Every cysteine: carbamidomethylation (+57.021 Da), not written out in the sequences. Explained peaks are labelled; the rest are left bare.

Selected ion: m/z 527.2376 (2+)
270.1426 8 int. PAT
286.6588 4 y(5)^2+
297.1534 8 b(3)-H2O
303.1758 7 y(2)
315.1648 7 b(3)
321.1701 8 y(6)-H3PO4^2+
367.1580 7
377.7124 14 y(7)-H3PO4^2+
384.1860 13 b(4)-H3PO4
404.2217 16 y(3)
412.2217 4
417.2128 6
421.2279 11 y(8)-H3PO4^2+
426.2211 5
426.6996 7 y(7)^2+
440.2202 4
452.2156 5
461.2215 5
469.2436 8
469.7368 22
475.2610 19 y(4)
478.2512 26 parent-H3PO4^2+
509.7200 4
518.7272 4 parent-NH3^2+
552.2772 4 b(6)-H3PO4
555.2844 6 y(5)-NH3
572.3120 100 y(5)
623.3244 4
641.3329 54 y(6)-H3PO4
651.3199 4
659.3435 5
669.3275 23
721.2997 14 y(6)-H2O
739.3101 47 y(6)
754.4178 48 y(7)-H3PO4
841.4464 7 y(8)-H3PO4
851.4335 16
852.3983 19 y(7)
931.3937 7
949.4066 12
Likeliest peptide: NSLS[Phospho]PATQR [near certain]
Formula: C39H69N14O18P
Share of listed intensity explained: 76%
Bonds covered: 6 of 8
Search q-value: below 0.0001
Species: Homo sapiens
Neutral mass: 1052.461 Da
Order not fixed by the main ion series: N1-S2, Q8-R9

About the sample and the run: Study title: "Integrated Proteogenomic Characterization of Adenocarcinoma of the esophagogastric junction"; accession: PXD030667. This sample is of Homo sapiens origin. For digestion, trypsin was used. Recorded on autoflex.